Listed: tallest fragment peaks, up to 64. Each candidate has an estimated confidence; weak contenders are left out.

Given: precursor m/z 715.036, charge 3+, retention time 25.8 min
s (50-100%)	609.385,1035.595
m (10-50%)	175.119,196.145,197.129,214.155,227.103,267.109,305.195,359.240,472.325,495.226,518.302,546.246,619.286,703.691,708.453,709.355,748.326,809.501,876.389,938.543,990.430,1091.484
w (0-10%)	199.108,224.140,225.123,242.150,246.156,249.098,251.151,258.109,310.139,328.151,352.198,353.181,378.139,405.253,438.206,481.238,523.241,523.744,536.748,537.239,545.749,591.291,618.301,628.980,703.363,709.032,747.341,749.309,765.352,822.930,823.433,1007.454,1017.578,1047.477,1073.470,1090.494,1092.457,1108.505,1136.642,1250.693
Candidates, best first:
- QIQEHEQNTPETVHLIAR, 0.99
Mods: none | Theoretical neutral mass: 2142.0818 Da | Explained intensity: 85% | Backbone bonds with an ion: 14 of 17 | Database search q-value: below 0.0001 | Order not shown by the fragments: Q1-I2, Q3-E4, H5-E6
Fragment assignments: 1035.60 (y9), 609.39 (y5), 809.50 (y7), 518.30 (y9++), 472.33 (y4), 214.16 (a2), 305.20 (y5++), 708.45 (y6), 359.24 (y3), 709.36 (precursor-NH3+++), 938.54 (y8), 990.43 (b8-NH3), 495.23 (b8-H2O++), 1091.48 (b9-NH3), 876.39 (b7-NH3), 748.33 (b6-NH3), 175.12 (y1), 227.10 (internal PE), 267.11 (internal EH), 619.29 (b5-NH3), 546.25 (b9-NH3++), 438.21 (b7-H2O++), 328.15 (internal TPE), 353.18 (b3-NH3), 246.16 (y2), 310.14 (internal TPE-H2O), 481.24 (b4-H2O), 709.03 (precursor-H2O+++), 199.11 (internal TP), 242.15 (b2), 1136.64 (y10), 405.25 (y7++), 545.75 (b9-H2O++), 765.35 (b6), 1090.49 (b9-H2O), 823.43 (y14++ iso1), 251.15 (internal HL), 1108.51 (b9), 747.34 (b6-H2O), 618.30 (b5-H2O), 225.12 (b2-NH3), 822.93 (y14++), 352.20 (b3-H2O), 224.14 (b2-H2O), 1017.58 (y9-H2O), 258.11 (internal QE), 1250.69 (y11), 249.10 (internal EH-H2O), 1007.45 (b8)

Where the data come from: Digested with trypsin. Fragmentation: HCD.